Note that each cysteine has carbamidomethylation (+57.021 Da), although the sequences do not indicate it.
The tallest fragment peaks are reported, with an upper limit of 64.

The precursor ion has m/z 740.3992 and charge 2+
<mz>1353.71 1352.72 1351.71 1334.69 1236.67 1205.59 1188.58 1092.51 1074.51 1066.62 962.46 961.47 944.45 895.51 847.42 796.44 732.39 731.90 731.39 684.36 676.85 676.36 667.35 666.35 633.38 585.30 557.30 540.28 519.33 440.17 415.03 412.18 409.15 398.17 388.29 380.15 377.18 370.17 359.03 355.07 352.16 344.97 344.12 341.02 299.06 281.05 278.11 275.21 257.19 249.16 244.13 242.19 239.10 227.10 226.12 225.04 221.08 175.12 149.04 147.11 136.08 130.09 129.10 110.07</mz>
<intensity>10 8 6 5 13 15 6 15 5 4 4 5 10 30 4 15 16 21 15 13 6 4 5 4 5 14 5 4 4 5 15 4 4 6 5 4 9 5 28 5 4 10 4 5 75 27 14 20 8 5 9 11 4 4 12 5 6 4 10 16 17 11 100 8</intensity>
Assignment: KDGNGIVYNMLKK (99%)
Modifications: none; Molecular formula: C65H110N18O19S; Precursor mass error: -5.2 ppm; Explained intensity: 65%; Backbone bonds with an ion: 9 of 12; Protein match: Alpha-N-acetylgalactosaminide alpha-2,6-sialyltransferase 3 (ST6GALNAC3, Q8NDV1); Position in protein: 163-175; Stretches of unproven order: G3-I6
Peak assignments:
- 147.11: y(1)+
- 275.21: y(2)+
- 388.29: y(3)+
- 519.33: y(4)+
- 633.38: y(5)+
- 796.44: y(6)+
- 895.51: y(7)+
- 1236.67: y(11)+
- 1351.71: y(12)+
- 676.36: y(12)++
- 244.13: b(2)+
- 585.30: b(6)+
- 684.36: b(7)+
- 847.42: b(8)+
- 961.47: b(9)+
- 1092.51: b(10)+
- 1205.59: b(11)+
- 667.35: b(12)++
- 129.10: y(1)-H2O+
- 130.09: y(1)-NH3+
- 257.19: y(2)-H2O+
- 226.12: b(2)-H2O+
- 227.10: b(2)-NH3+
- 398.17: b(4)-NH3+
- 666.35: b(7)-H2O+
- 944.45: b(9)-NH3+
- 1074.51: b(10)-H2O+
- 1188.58: b(11)-NH3+
- 557.30: a(6)+
- 731.39: p-H2O++
- 731.90: p-NH3++
- 242.19: int(LK)
- 278.11: int(YN)
- 344.12: int(DGNG)
- 377.18: int(VYN)
- 409.15: int(YNM)
- 136.08: Y immonium
- 676.85: y(12)++ 13C
- 1352.72: y(12)+ 13C
- 1353.71: y(12)+ 13C2

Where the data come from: Taxon: Homo sapiens. Proteins were subjected to digestion with trypsin. The method of fragmentation was HCD.